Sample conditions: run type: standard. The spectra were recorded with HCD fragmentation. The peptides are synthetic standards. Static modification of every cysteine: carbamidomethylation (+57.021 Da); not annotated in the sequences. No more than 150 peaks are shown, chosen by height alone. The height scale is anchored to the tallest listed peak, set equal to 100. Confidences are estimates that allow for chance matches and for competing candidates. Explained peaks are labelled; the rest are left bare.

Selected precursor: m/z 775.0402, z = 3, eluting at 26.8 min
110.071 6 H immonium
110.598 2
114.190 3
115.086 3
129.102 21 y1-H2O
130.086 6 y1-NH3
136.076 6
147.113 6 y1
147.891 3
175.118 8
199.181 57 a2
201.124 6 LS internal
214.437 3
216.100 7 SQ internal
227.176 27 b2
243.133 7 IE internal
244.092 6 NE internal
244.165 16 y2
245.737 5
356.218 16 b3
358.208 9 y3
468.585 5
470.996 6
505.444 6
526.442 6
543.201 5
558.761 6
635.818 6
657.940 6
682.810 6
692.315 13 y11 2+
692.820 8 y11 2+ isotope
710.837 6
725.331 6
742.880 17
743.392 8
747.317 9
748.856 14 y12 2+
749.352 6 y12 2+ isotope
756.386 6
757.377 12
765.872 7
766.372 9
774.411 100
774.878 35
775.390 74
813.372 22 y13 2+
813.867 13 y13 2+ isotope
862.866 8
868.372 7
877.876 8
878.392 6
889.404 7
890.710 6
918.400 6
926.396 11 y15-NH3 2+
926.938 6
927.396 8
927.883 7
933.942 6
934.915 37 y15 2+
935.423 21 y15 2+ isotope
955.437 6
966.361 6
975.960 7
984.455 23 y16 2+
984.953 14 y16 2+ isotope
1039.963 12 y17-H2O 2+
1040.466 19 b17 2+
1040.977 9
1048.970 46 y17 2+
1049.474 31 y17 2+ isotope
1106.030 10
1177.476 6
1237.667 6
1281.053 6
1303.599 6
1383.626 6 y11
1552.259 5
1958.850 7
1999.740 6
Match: LIEVNEELSQNCDRQHNPK
Confidence: very strong
Formula: C95H155N31O35S
Calculated mass: 2322.1023 Da
Explained intensity: 48%
Cleavages seen: 9 of 18